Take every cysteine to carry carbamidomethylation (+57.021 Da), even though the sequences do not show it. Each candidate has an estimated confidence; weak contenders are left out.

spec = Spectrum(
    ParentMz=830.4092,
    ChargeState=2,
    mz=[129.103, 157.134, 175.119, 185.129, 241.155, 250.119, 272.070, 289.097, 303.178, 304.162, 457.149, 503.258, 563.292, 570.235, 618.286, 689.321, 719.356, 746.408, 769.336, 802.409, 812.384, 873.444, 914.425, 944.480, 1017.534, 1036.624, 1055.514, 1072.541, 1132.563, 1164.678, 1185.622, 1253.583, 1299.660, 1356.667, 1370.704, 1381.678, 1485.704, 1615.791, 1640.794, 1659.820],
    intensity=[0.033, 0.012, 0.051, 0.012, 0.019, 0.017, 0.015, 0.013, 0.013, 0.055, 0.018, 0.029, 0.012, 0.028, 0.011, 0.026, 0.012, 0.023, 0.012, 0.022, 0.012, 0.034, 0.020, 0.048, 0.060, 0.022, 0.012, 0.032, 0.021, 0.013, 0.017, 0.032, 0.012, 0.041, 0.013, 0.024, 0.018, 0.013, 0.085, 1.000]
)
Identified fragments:
y1 175.119
y2 304.162
y6 746.408
y8 1017.534
y9 1132.563
b2 241.155
b8 914.425
b12 1356.667
b13 1485.704
p 1659.820
Sequence: (fo)-IVASEDRDLTVEER
Posterior probability: 35%
Competing matches: something unlisted, 65%

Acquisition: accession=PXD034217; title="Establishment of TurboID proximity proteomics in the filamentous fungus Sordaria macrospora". The sample is from Sordaria macrospora. Recorded for this sample: material: mycelium; medium: Sordaria Westergaard's medium with 50 nM biotin and 40 mg/L arginine; time: 4 days growth; treatment: biotin boost 10 µM, 30 min; extract: biotin affinity purification (Strep-Tactin). The protease used was trypsin. MS used: Q Exactive HF. These are deconvoluted peaks, so an ion of higher charge, the precursor included, can appear at its 1+ m/z.